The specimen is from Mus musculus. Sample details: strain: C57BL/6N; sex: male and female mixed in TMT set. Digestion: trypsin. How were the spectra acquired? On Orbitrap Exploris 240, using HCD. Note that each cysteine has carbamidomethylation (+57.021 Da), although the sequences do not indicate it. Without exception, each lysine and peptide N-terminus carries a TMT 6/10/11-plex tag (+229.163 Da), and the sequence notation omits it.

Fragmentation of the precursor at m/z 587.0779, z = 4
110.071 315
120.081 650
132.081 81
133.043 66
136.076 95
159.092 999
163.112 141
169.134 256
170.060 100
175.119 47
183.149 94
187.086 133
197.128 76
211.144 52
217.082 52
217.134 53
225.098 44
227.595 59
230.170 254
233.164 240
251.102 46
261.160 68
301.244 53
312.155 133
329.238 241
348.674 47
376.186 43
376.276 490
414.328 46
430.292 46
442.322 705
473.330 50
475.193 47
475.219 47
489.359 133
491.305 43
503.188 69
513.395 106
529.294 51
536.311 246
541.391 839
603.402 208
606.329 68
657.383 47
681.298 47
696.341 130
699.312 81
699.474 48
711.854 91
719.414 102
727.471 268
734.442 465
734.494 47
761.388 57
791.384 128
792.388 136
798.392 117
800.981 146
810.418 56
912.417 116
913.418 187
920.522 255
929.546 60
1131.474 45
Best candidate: VLVWPVDYSHWMNIK
Probability: 0.99
Modifications: only the fixed ones | Calculated monoisotopic mass: 2344.2808 Da | Species: Mus musculus | Order not shown by the fragments: D7-S9
Marked peaks:
imm(W) 159.092
b3 541.391
b2 442.322
y1 376.276
y4 734.442
imm(H) 110.071
b4 727.471
int(PV-CO) 169.134
y5 920.522
cleaved tag 230.170
b1 329.238
y3 603.402
int(PVD) 312.155
y2 489.359
a3 513.395
imm(Y) 136.076
y9^2+ 711.854
int(PVDYSH) 699.312
int(PV) 197.128
int(DYSH) 503.188
y10^2+ 761.388
a1 301.244
y6^2+ 529.294
a4 699.474
int(PVDY) 475.219
a2 414.328
int(YS) 251.102
int(SH) 225.098